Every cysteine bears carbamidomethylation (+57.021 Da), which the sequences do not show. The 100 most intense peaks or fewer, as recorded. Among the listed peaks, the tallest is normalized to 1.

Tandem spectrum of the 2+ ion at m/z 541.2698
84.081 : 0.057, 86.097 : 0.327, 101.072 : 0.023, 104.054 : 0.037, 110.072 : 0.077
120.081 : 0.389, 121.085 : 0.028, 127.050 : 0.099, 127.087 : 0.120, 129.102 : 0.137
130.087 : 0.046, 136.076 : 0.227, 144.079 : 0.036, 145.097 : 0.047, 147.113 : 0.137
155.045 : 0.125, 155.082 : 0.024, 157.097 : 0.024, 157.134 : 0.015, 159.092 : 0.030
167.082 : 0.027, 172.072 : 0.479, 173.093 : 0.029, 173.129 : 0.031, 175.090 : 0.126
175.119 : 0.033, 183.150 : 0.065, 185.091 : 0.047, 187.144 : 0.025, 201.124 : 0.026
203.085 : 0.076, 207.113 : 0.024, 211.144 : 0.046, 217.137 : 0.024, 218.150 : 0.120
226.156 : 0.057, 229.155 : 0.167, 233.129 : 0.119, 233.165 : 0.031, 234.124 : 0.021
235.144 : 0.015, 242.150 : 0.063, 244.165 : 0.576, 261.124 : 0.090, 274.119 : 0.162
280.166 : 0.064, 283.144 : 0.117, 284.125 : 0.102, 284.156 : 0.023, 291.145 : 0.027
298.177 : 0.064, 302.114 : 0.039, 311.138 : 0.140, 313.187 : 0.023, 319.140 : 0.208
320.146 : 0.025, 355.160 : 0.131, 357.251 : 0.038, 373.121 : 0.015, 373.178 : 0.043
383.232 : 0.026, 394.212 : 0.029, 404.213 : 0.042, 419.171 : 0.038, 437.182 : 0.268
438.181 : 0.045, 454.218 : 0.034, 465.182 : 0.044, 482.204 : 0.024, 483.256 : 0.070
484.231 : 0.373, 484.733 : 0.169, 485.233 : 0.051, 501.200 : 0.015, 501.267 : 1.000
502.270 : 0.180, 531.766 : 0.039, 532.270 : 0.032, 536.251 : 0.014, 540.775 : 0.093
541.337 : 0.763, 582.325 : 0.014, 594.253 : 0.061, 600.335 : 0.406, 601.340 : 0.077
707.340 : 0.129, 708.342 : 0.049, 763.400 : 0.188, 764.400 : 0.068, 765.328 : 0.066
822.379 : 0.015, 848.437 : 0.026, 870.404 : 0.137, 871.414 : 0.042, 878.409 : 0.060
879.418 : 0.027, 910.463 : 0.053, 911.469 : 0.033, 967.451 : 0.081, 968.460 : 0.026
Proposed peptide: GNFYVPGEAK
Estimated probability: 0.99
Other contenders: none close
Modifications: none; Calculated mass: 1080.5240 Da; Backbone bonds with an ion: 7 of 9; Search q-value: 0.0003; Taxon: Psylliodes chrysocephalus; Observed mass: 1080.525 Da; Stretches of unproven order: G1-N2, G7-E8
Interpreted peaks:
y1 +K 147.113
y2 +A 218.150
y4 +GE 404.213
y5 +P 501.267
y6 +V 600.335
y7 +Y 763.400
y8 +F 910.463
b2 +GN 172.072
b3 +F 319.140
b4 +Y 482.204
y1-H2O 129.102
y1-NH3 130.087
y2-NH3 201.124
y5-H2O 483.256
y6-H2O 582.325
b2-NH3 155.045
b3-NH3 302.114
b4-NH3 465.182
a2 144.079
a3 291.145
internal-PG-CO 127.087
internal-PG 155.082
internal-FY-CO 283.144
internal-PGE 284.125
internal-FY 311.138
internal-PGEA 355.160
K-NH3 immonium 84.081
F immonium 120.081
Y immonium 136.076
F immonium iso1 121.085
b3 iso1 320.146
y5 iso1 502.270
y6 iso1 601.340
y7 iso1 764.400
y8 iso1 911.469

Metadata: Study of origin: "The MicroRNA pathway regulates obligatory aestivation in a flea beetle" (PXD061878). The sample was taken from Psylliodes chrysocephalus. Conditions of this sample: material: whole body, adult females (pool of 4). Cleaved with trypsin. Instrument and fragmentation method: Q Exactive, HCD.